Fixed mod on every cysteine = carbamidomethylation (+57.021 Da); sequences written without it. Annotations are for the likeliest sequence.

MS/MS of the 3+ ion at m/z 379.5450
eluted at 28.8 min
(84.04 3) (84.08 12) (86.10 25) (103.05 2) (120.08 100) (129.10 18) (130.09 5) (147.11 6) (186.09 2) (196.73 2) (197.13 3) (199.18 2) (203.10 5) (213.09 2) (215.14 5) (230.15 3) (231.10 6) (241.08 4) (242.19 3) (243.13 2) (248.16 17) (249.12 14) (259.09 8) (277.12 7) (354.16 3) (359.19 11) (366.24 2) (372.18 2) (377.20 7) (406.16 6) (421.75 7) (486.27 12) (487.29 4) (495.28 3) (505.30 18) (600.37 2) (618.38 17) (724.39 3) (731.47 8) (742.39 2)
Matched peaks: y1 = 147.11, y2 = 248.16, y3 = 377.20, y4 = 505.30, y5 = 618.38, y6 = 731.47, y6²⁺ = 366.24, y8²⁺ = 495.28, b2 = 277.12, b3 = 406.16, y1-H2O = 129.10, y1-NH3 = 130.09, y2-H2O = 230.15, y3-H2O = 359.19, y4-H2O = 487.29, y5-H2O = 600.37, y7-H2O²⁺ = 421.75, y8-H2O²⁺ = 486.27, a2 = 249.12, int. ET-CO = 203.10, int. ET-H2O = 213.09, int. EI-CO = 215.14, int. ET = 231.10, int. EE-H2O = 241.08, int. IK = 242.19, int. EI = 243.13, int. EE = 259.09, int. EEI-H2O = 354.16, int. EEI = 372.18, imm(E-H2O) = 84.04, imm(K-NH3) = 84.08, imm(L/I) = 86.10, imm(F) = 120.08
What it could be:
* FEEIIKETK | confident, 99%
Calculated monoisotopic mass: 1135.6125 Da | Intensity explained: 95% | Backbone bonds with an ion: 8 of 8 | Protein's organism: Sordaria macrospora | Precursor neutral mass: 1135.613 Da

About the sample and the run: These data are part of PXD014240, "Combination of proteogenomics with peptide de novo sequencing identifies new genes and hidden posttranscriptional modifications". Organism: Sordaria macrospora. Sample details: strain: R19027 (wild type); genotype: wild type; genome: PRJNA391581; material: mycelium; time: 7 days; medium: BMM liquid medium; method: trypsin digestion, pH 8. Protease for the digest: trypsin.